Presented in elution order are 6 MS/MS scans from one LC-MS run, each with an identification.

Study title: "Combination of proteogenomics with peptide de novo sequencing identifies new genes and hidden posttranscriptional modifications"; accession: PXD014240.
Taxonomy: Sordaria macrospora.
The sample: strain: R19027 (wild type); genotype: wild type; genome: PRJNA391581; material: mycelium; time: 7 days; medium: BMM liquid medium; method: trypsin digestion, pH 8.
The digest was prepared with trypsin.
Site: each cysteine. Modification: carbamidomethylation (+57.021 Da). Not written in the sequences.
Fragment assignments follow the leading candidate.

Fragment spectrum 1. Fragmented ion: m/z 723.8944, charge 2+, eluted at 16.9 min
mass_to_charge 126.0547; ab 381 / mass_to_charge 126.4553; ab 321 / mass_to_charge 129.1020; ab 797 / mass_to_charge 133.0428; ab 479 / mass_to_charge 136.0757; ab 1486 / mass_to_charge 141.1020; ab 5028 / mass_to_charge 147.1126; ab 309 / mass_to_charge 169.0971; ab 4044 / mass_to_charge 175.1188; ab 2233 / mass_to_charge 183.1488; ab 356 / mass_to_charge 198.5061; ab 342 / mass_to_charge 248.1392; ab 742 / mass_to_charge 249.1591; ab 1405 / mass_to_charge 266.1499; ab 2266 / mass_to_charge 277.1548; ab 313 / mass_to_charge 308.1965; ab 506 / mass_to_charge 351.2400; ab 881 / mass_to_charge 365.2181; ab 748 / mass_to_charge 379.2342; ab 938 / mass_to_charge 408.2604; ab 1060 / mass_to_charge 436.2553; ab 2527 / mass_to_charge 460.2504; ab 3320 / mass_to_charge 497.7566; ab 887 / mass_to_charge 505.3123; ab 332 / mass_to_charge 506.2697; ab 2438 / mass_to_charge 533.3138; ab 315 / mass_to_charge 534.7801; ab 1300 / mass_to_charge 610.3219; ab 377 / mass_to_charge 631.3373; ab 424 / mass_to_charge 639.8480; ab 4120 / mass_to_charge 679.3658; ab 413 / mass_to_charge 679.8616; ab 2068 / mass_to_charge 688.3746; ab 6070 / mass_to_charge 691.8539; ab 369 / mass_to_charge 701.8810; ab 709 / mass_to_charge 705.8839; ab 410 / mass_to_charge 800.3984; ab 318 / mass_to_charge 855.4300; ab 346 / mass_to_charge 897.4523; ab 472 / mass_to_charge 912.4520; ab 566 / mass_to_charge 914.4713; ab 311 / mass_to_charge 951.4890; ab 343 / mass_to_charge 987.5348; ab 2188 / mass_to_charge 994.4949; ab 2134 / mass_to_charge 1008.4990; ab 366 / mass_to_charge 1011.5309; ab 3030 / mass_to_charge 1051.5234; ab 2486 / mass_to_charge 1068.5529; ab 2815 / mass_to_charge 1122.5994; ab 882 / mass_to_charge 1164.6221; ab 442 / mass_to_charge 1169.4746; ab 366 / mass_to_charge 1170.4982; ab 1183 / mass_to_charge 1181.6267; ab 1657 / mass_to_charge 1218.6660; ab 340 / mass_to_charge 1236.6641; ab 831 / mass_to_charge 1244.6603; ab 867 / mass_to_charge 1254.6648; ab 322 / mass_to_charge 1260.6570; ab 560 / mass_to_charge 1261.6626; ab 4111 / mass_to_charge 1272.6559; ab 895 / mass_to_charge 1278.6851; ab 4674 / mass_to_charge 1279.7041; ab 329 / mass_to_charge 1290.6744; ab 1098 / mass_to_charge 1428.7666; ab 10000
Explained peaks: 141.10 = a2+, 169.10 = b2+, 175.12 = y1+, 248.14 = b3-H2O+, 266.15 = b3+, 308.20 = internal PPL, 351.24 = a4+, 365.22 = internal PPLG, 379.23 = b4+, 408.26 = a5+, 436.26 = b5+, 460.25 = y4+, 497.76 = y10-NH3++, 506.27 = y10++, 534.78 = y11++, 631.34 = y13-NH3++, 639.85 = y13++, 679.37 = y14-H2O++, 679.86 = y14-NH3++, 688.37 = y14++, 800.40 = y8-NH3+, 897.45 = y9-NH3+, 914.47 = y9+, 987.53 = b11+, 1011.53 = y10+, 1051.52 = y11-NH3+, 1068.55 = y11+, 1181.63 = y12+, 1254.66 = b14-H2O+, 1261.66 = y13-NH3+, 1278.69 = y13+
Proposed sequence: APPLGPPGSGRPSTR (99%)

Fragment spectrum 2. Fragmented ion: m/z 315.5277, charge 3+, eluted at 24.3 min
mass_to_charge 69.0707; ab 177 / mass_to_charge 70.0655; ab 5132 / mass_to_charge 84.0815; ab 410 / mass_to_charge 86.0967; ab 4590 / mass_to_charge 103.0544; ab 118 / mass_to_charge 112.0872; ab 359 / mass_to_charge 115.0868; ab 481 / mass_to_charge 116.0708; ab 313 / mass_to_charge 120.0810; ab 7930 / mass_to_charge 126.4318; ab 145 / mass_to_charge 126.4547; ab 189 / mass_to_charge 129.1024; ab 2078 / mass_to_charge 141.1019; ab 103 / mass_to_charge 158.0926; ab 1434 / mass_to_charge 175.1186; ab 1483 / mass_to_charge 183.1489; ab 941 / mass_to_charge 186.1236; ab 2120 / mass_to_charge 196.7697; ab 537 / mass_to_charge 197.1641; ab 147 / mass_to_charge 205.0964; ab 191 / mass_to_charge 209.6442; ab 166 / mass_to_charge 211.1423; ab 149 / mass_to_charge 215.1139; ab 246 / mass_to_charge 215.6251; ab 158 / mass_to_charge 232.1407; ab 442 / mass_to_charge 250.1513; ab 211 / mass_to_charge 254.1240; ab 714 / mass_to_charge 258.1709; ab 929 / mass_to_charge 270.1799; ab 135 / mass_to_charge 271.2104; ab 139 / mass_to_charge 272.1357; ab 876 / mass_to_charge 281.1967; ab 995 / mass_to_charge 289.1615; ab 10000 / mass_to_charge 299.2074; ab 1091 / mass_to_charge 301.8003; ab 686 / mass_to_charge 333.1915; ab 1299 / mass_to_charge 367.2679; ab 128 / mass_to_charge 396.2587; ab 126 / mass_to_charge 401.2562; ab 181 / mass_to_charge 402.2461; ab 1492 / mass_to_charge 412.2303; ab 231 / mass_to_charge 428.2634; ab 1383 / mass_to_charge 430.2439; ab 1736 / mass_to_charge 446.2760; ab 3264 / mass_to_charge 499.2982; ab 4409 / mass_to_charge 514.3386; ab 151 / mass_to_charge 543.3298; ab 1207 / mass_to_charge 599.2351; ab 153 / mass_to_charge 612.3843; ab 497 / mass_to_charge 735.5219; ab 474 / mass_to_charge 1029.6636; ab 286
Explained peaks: 70.07 = immonium P, 84.08 = immonium K-NH3, 86.10 = immonium L/I, 112.09 = immonium R-NH3, 120.08 = immonium F, 158.09 = y1-NH3+, 175.12 = y1+, 183.15 = internal IP-CO, 186.12 = internal GK, 205.10 = b2+, 211.14 = internal IP, 215.11 = y2-NH3+, 232.14 = y2+, 250.15 = y5++, 272.14 = y3-NH3+, 289.16 = y3+, 299.21 = internal GKI, 333.19 = b3+, 396.26 = internal GKIP, 402.25 = y4+, 428.26 = b4-H2O+, 446.28 = b4+, 499.30 = y5+, 543.33 = b5+, 612.38 = y6+
Proposed sequence: FGKIPIGGR (99%)

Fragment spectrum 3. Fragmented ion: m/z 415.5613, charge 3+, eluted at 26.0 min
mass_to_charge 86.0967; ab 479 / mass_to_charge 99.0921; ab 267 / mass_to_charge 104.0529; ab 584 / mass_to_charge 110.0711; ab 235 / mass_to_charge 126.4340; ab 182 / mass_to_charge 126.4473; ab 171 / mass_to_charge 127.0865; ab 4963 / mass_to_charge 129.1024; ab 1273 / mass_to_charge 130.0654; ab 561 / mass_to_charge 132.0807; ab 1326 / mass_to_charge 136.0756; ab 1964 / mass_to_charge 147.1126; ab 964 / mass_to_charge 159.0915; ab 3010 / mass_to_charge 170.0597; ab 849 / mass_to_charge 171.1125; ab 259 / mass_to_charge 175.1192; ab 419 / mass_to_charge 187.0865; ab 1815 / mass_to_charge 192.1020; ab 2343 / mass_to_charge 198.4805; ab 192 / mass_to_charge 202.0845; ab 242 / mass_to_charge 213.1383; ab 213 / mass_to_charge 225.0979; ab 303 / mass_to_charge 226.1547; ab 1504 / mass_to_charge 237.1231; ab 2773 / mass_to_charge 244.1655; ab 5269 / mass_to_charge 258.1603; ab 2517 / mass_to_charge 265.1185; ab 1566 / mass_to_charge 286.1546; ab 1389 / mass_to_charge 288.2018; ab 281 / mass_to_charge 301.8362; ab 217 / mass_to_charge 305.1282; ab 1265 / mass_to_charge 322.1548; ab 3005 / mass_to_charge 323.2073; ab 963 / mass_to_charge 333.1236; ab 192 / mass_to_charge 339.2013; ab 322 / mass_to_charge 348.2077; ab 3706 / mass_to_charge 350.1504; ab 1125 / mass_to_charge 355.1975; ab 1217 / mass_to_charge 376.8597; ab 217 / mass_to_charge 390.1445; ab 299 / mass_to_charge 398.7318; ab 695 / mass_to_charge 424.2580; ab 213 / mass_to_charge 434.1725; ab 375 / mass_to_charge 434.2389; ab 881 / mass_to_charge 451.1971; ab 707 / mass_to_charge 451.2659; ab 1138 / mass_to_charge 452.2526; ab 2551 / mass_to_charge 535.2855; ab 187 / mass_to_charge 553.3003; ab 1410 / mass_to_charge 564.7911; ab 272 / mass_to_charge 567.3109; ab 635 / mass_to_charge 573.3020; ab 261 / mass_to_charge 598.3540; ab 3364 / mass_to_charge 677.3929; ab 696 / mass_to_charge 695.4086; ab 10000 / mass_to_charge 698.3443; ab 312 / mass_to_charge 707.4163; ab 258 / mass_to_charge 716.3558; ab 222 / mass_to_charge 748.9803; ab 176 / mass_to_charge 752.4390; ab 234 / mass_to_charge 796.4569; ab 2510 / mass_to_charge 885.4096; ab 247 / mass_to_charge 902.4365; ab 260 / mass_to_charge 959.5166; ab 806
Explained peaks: 129.10 = y1-H2O+, 136.08 = immonium Y, 147.11 = y1+, 159.09 = immonium W, 226.15 = y2-H2O+, 237.12 = internal YT-CO, 244.17 = y2+, 258.16 = a2+, 265.12 = internal YT, 286.15 = b2+, 322.15 = internal WY-CO, 323.21 = internal PPK, 339.20 = y6-H2O++, 348.21 = y6++, 350.15 = internal WY, 355.20 = y3-H2O+, 398.73 = y7++, 424.26 = internal TPPK, 451.20 = internal WYT, 452.25 = internal PPKE, 564.79 = y9-NH3++, 573.30 = y9++, 598.35 = y5+, 677.39 = y6-H2O+, 695.41 = y6+, 796.46 = y7+, 959.52 = y8+
Proposed sequence: VWYTPPKEPK (99%)

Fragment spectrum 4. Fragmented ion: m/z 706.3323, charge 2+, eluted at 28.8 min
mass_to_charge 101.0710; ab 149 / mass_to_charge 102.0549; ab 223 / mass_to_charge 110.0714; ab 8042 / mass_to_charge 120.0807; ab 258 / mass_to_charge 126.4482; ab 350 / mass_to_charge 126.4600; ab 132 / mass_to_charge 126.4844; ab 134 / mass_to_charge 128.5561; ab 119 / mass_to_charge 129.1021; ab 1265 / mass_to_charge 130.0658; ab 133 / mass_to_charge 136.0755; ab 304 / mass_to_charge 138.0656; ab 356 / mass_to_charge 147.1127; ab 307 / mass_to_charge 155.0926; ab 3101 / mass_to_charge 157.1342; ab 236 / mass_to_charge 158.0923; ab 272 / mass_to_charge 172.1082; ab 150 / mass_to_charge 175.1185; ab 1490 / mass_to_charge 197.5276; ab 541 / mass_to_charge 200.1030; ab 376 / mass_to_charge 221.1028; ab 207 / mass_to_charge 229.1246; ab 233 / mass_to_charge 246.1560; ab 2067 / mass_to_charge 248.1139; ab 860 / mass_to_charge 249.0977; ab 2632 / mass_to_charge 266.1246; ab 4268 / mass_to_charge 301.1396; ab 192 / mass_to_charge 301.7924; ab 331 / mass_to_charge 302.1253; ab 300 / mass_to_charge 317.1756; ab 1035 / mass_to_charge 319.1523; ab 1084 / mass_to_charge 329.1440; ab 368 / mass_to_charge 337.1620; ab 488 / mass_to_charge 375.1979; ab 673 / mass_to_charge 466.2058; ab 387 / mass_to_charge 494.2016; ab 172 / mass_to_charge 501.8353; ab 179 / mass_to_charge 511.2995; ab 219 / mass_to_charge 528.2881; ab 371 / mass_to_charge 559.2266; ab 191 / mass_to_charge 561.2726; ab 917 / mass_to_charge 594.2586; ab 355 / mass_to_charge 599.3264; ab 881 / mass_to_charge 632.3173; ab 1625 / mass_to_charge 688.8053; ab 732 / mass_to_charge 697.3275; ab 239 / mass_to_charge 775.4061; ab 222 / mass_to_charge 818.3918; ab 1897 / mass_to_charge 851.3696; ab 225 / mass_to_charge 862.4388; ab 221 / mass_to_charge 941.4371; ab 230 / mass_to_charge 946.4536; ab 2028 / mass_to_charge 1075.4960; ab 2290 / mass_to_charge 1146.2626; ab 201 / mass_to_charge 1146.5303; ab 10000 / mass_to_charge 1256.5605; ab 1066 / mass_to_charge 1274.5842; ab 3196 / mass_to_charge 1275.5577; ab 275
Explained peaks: 101.07 = immonium Q, 102.05 = immonium E, 110.07 = immonium H, 158.09 = y1-NH3+, 172.11 = internal QA-CO, 175.12 = y1+, 200.10 = internal QA, 246.16 = y2+, 248.11 = b2-H2O+, 249.10 = b2-NH3+, 266.12 = b2+, 319.15 = b3-H2O+, 329.14 = internal QAE, 337.16 = b3+, 375.20 = y3+, 466.21 = b4+, 561.27 = y4+, 594.26 = b5+, 632.32 = y5+, 697.33 = prec-H2O++, 818.39 = y6+, 851.37 = b7+, 946.45 = y7+, 1075.50 = y8+, 1146.53 = y9+, 1256.56 = y10-H2O+, 1274.58 = y10+
Proposed sequence: HQAEQWAWEAR (99%)

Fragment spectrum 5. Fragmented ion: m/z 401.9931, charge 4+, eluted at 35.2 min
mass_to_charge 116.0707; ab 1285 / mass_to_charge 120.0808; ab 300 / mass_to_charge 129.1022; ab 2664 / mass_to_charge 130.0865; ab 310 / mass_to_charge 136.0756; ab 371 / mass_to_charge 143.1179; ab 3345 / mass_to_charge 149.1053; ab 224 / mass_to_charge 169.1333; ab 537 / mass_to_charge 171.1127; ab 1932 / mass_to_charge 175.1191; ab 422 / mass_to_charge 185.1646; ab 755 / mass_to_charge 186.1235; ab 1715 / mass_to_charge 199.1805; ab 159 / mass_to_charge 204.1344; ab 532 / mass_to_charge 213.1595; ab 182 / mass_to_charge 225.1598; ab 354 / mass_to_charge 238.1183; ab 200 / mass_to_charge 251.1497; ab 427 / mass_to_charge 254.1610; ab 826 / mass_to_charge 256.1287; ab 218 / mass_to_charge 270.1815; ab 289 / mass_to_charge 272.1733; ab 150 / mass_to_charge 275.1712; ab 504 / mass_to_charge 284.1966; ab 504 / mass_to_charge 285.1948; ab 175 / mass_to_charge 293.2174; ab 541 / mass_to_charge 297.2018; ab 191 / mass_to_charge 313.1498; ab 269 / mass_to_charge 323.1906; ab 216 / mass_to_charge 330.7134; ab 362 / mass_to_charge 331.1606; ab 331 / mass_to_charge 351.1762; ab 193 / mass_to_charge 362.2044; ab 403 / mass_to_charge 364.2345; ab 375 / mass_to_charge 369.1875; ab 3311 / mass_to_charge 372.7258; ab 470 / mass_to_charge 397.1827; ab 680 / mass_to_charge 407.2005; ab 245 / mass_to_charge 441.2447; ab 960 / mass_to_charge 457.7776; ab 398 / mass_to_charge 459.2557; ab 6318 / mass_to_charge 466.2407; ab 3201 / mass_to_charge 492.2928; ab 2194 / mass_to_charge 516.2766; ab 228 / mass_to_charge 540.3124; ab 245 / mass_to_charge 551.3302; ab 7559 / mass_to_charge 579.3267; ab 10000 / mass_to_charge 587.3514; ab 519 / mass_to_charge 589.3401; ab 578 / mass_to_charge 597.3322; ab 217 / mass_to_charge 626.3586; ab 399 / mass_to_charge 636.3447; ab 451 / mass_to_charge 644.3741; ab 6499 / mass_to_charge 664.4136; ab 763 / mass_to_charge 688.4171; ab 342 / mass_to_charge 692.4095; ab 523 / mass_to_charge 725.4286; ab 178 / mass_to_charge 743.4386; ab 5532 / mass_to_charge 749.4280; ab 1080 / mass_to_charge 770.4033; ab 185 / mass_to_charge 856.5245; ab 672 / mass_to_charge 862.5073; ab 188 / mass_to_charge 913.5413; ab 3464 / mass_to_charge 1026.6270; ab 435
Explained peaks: 129.10 = y1-H2O+, 130.09 = y1-NH3+, 143.12 = internal IG-CO, 171.11 = internal IG, 185.16 = internal LV-CO, 186.12 = y2-H2O+, 204.13 = y2+, 213.16 = internal LV, 238.12 = internal PSA-H2O, 254.16 = b2+, 256.13 = internal PSA, 270.18 = internal GLV, 275.17 = y3+, 284.20 = internal LIG, 313.15 = internal PSAG, 351.18 = b3-H2O+, 362.20 = y4+, 369.19 = b3+, 441.24 = y5-H2O+, 459.26 = y5+, 466.24 = b4+, 551.33 = a5+, 579.33 = b5+, 587.35 = y6+, 626.36 = y7-H2O+, 644.37 = y7+, 664.41 = a6+, 692.41 = b6+, 725.43 = y8-H2O+, 743.44 = y8+, 749.43 = b7+, 856.52 = y9+, 862.51 = b8+, 913.54 = y10+, 1026.63 = y11+
Proposed sequence: PRDPLIGLVGKPSAGK (99%)

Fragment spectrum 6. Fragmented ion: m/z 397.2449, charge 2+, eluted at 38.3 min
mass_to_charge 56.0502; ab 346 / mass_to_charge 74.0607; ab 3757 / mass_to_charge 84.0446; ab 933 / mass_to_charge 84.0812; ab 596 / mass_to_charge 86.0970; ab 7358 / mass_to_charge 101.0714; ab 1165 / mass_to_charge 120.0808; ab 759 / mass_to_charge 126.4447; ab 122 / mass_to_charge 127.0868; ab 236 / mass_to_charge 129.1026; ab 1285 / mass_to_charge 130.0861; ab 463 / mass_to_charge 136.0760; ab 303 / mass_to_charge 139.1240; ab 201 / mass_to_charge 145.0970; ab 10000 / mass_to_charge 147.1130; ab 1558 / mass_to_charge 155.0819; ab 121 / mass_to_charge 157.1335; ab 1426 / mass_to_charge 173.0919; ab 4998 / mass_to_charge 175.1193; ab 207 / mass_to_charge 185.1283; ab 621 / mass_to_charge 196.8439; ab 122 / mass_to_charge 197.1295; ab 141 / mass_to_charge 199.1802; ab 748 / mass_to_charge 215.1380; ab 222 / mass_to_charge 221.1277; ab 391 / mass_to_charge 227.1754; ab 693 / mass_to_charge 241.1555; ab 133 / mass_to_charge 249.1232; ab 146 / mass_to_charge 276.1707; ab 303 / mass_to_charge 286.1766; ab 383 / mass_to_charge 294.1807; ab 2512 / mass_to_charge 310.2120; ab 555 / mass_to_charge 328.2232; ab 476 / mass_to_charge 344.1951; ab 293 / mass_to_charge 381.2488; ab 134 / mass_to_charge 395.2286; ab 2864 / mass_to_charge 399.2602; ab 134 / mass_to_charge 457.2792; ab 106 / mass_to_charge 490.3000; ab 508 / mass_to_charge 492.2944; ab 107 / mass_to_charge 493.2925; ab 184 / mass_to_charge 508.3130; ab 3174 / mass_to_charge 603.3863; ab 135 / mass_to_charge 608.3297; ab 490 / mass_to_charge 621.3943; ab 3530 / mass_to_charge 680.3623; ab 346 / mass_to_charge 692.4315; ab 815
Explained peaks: 74.06 = a1+, 84.08 = immonium K-NH3, 86.10 = immonium L/I, 120.08 = immonium F, 129.10 = y1-H2O+, 130.09 = y1-NH3+, 145.10 = a2+, 147.11 = y1+, 155.08 = b2-H2O+, 157.13 = internal AI-CO, 173.09 = b2+, 185.13 = internal AI, 197.13 = internal LT-H2O, 199.18 = internal IL-CO, 215.14 = internal LT, 221.13 = internal TF-CO, 227.18 = internal IL, 249.12 = internal TF, 276.17 = y2-H2O+, 286.18 = b3+, 294.18 = y2+, 310.21 = internal ILT-H2O, 328.22 = internal ILT, 381.25 = b4-H2O+, 395.23 = y3+, 399.26 = b4+, 490.30 = y4-H2O+, 508.31 = y4+, 603.39 = y5-H2O+, 621.39 = y5+, 692.43 = y6+
Proposed sequence: TAILTFK (99%)